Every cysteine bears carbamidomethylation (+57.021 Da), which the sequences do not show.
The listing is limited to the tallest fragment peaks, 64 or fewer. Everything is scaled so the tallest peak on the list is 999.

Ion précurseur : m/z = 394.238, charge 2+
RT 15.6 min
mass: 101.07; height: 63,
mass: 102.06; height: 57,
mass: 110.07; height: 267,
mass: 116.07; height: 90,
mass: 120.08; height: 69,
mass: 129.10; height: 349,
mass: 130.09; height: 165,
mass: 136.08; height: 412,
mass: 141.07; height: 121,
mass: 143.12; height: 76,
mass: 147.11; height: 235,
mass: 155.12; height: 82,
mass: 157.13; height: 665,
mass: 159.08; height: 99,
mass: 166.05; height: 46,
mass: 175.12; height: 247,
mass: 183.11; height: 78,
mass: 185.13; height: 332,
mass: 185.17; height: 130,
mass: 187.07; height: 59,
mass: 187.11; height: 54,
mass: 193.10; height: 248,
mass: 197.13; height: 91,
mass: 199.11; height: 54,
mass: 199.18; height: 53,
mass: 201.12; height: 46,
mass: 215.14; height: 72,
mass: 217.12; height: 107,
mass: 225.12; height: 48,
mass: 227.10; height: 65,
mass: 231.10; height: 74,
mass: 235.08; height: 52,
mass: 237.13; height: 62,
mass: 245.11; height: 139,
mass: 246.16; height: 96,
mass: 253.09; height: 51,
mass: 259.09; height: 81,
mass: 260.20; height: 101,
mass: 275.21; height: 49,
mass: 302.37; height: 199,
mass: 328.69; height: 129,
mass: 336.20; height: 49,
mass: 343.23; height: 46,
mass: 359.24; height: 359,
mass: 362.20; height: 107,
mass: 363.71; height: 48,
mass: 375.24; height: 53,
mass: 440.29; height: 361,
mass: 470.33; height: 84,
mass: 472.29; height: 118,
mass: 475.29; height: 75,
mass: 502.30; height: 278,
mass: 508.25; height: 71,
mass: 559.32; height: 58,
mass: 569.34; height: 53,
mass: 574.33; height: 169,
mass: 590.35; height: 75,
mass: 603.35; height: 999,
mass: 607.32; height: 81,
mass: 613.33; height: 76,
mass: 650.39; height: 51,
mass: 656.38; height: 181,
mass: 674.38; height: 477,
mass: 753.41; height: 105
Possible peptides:
1. LATE(+14.02)IAR (good, 90%)
Calculated monoisotopic mass: 786.4600 Da
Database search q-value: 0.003
Protein match: Large ribosomal subunit protein uL13 (rplM, Q5ZS12)
Taxon: Legionella pneumophila
Observed mass: 786.461 Da
Fragment annotation: y1 = 175.12, y2 = 246.16, y3 = 359.24, y4 = 502.30, y5 = 603.35, y6 = 674.38, b2 = 185.13, y6-H2O = 656.38, y6-H2O++ = 328.69, a2 = 157.13

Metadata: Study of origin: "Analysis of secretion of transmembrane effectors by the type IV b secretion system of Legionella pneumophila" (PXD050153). The biological source of the sample is Legionella pneumophila. Proteins were subjected to digestion with trypsin. The fragmentation method was HCD, and the measurements were made on Q Exactive.